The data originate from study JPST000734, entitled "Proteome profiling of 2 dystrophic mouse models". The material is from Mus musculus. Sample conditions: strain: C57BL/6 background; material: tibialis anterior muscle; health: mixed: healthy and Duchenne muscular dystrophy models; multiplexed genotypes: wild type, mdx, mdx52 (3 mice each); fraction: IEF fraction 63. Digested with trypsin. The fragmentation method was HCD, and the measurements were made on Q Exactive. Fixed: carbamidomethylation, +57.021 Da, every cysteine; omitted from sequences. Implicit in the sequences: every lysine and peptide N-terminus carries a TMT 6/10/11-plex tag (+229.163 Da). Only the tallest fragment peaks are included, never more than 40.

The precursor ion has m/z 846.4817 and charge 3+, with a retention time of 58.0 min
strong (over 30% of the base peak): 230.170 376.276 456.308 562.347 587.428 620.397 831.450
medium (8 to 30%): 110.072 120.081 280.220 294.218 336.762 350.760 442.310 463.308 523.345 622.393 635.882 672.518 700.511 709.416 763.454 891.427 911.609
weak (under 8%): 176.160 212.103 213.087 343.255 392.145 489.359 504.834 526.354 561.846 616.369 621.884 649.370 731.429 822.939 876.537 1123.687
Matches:
#1 KIPNPDFFEDLE(+14.02)PFK, high, 90%
PTMs: methylation on E12
Bond coverage: 12 of 14
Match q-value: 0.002
Protein match: Calnexin (Canx, P35564)
Measured neutral mass: 2536.423 Da
Residues whose order the peaks leave open: P3-N4, E9-D10
Assignments: 120.081 immonium F | 212.103 internal-PN | 213.087 internal-PD | 230.170 tag ion | 294.218 b_1++ | 350.760 b_2++ | 376.276 y_1 | 392.145 internal-FED | 456.308 b_4++ | 504.834 b_5++ | 523.345 y_2 | 562.347 b_6++ | 587.428 b_1 | 620.397 y_3 | 635.882 b_7++ | 672.518 a_2 | 700.511 b_2 | 709.416 b_8++ | 763.454 y_4 | 822.939 b_10-NH3++ | 831.450 b_10++ | 876.537 y_5 | 911.609 b_4 | 1123.687 b_6